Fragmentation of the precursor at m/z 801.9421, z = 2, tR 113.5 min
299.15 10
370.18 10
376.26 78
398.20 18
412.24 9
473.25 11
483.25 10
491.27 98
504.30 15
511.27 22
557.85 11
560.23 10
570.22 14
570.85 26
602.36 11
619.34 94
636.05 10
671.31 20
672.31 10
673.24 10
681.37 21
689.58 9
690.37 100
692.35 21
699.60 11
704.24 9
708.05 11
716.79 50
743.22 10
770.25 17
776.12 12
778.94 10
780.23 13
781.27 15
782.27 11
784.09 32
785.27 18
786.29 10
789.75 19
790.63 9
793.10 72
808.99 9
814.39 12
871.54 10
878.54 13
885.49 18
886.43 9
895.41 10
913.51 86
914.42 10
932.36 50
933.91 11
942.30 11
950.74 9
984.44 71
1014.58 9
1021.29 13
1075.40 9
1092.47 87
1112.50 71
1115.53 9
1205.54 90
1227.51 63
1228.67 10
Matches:
#1 VAAGVLC(cam)ELAQDK(tmt)	0.99
Formula: C66[13C]4H120N17[15N]O22S
Precursor error: +2.9 ppm
Intensity explained: 69%
Measured neutral mass: 1601.870 Da
Peak assignments: 299.15 -> b4; 370.18 -> a5; 376.26 -> y1; 398.20 -> b5; 473.25 -> y2-H2O; 483.25 -> a6; 491.27 -> y2; 511.27 -> b6; 619.34 -> y3; 671.31 -> b7; 681.37 -> y10 2+; 690.37 -> y4; 716.79 -> y11 2+; 793.10 -> prec-H2O 2+; 895.41 -> b9-H2O; 913.51 -> b9; 932.36 -> y6; 984.44 -> b10; 1092.47 -> y7; 1112.50 -> b11; 1205.54 -> y8; 1227.51 -> b12; 1228.67 -> b12 isotope

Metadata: Sample from Homo sapiens. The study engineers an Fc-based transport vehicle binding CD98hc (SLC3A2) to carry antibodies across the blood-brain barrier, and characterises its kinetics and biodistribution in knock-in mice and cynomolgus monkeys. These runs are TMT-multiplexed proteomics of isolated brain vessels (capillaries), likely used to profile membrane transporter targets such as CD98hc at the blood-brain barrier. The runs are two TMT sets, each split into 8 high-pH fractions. Proteolysis: trypsin. The mass spectrometer used was Orbitrap Fusion, with CID as the fragmentation method. MS2 resolution: low (0.5 m/z tolerance).